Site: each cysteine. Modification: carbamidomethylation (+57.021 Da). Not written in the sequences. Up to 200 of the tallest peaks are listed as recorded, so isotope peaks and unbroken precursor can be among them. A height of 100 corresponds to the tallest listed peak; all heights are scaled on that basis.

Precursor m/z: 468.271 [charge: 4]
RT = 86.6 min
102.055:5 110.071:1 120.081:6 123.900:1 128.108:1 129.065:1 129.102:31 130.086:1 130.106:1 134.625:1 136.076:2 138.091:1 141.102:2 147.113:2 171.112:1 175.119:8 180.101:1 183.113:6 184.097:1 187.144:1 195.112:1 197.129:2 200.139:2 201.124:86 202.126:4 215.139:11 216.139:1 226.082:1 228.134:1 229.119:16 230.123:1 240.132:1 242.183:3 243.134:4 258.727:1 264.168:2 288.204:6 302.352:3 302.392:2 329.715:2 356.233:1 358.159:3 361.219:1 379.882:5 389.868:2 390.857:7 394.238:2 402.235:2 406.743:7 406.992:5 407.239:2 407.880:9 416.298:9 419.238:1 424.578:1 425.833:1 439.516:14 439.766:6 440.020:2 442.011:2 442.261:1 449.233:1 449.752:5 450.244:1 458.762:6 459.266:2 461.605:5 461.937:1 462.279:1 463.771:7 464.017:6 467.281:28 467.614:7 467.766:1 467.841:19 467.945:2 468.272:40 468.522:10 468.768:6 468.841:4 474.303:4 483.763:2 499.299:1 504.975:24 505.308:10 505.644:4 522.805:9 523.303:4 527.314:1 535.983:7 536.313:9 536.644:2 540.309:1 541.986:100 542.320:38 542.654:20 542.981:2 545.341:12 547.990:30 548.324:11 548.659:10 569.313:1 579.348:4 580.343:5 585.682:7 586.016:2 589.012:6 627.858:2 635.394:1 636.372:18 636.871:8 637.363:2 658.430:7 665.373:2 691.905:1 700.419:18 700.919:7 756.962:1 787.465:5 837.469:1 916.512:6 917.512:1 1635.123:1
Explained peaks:
mz,ion
102.055,imm E
175.119,y(1)
200.139,y(3)-NH3++
201.124,a(2)
202.126,a(2) 13C
215.139,internal LE-CO
228.134,internal NL
229.119,b(2)
230.123,b(2) 13C
243.134,internal LE
264.168,y(4)-H2O++
288.204,y(2)
329.715,y(5)++
358.159,b(3)
394.238,y(6)++
416.298,y(3)
424.578,y(10)+++
439.516,y(14)++++
439.766,y(14)++++ 13C
440.020,y(14)++++ 13C2
449.752,y(7)-H2O++
450.244,y(7)-NH3++
458.762,y(7)++
459.266,y(7)++ 13C
463.771,p-H2O++++
464.017,p-NH3++++
468.272,p++++
468.522,p++++ 13C
468.768,p++++ 13C2
504.975,y(12)+++
505.308,y(12)+++ 13C
505.644,y(12)+++ 13C2
522.805,y(8)++
523.303,y(8)++ 13C
545.341,y(4)
547.990,y(13)+++
548.324,y(13)+++ 13C
548.659,y(13)+++ 13C2
579.348,y(9)++
585.682,y(14)+++
586.016,y(14)+++ 13C
627.858,y(10)-NH3++
636.372,y(10)++
636.871,y(10)++ 13C
658.430,y(5)
691.905,y(11)-NH3++
700.419,y(11)++
700.919,y(11)++ 13C
756.962,y(12)++
787.465,y(6)
916.512,y(7)
917.512,y(7) 13C
Proposed sequence: DLEIKNLKEEIEKLR, near certain
Theoretical neutral mass: 1869.0571 Da | Matched intensity: 54% | Protein: Serine/threonine-protein kinase MRCK alpha (CDC42BPA, Q5VT25)

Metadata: Taxonomy: Homo sapiens. Conditions of this sample: material: cultured breast cancer cells. Digestion was done with trypsin. Precursor fragmentation: HCD.